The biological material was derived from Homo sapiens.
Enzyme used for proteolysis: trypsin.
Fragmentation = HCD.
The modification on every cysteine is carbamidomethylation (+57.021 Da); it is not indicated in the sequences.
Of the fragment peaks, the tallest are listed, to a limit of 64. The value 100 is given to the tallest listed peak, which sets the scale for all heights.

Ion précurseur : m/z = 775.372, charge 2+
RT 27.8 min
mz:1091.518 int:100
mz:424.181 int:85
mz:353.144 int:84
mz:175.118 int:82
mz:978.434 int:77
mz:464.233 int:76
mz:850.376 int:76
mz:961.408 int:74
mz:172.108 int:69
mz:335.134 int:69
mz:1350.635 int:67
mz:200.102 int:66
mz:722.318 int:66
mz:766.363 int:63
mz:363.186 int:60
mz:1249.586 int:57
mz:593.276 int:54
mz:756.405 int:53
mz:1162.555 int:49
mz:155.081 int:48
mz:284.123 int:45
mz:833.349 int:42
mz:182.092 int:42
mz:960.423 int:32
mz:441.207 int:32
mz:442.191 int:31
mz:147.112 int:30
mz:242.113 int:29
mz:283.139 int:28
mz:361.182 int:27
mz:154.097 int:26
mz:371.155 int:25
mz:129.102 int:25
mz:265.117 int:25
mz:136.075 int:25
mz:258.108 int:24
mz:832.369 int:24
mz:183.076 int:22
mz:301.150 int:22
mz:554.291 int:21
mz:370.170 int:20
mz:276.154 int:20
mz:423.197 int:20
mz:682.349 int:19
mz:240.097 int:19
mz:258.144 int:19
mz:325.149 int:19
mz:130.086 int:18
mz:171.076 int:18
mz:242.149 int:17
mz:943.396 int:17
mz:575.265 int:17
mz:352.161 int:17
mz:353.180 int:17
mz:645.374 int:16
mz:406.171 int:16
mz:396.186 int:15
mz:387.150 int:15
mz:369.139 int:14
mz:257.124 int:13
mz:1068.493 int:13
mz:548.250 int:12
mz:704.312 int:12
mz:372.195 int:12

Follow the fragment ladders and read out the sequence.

Precursor m/z = 775.372, charge = 2+, neutral mass = 1548.729 Da.

y ladder (C-terminus first), start = water + proton (19.018):
y1 147.112: +128.094 = K
y2 276.154: +129.042 = E
y3 363.186: +87.032 = S
y4 464.233: +101.047 = T
y5 593.276: +129.043 = E
y6 722.318: +129.042 = E
y7 850.376: +128.058 = Q
y8 978.434: +128.058 = Q
y9 1091.518: +113.084 = L/I
y10 1162.555: +71.037 = A
y11 1249.586: +87.031 = S
y12 1350.635: +101.049 = T
Whole peptide (MH+) minus the last y ion: 199.10 = a gap consistent with A + Q

b series, N-terminal residue first, counted from a proton (1.007):
b2 200.102: +199.095 = a gap consistent with A + Q
b3 301.150: +101.048 = T

So far the sequence reads [gap 199.095]TSALQQEETSEK, with masses in place of the unread parts. Read L as L or I.

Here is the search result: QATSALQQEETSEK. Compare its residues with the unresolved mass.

199.095: QA, 199.096 by calculation
The peptide's calculated mass is 1548.727 Da.

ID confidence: 99%
Fragment matches: [(129.10, "y1-H2O"), (130.09, "y1-NH3"), (147.11, "y1"), (172.11, "a2"), (182.09, "b2-H2O"), (183.08, "b2-NH3"), (200.10, "b2"), (240.10, "internal-QE-H2O"), (242.15, "internal-LQ"), (257.12, "internal-QQ"), (258.11, "internal-QE"), (258.14, "y2-H2O"), (276.15, "y2"), (283.14, "b3-H2O"), (284.12, "b3-NH3"), (301.15, "b3"), (363.19, "y3"), (369.14, "internal-QEE-H2O"), (370.17, "b4-H2O"), (371.16, "b4-NH3"), (387.15, "internal-QEE"), (441.21, "b5-H2O"), (442.19, "b5-NH3"), (464.23, "y4"), (554.29, "b6-H2O"), (575.27, "y5-H2O"), (593.28, "y5"), (682.35, "b7-H2O"), (704.31, "y6-H2O"), (722.32, "y6"), (766.36, "prec-H2O^2"), (832.37, "y7-H2O"), (833.35, "y7-NH3"), (850.38, "y7"), (960.42, "y8-H2O"), (961.41, "y8-NH3"), (978.43, "y8"), (1068.49, "b10-H2O"), (1091.52, "y9"), (1162.56, "y10"), (1249.59, "y11"), (1350.64, "y12")]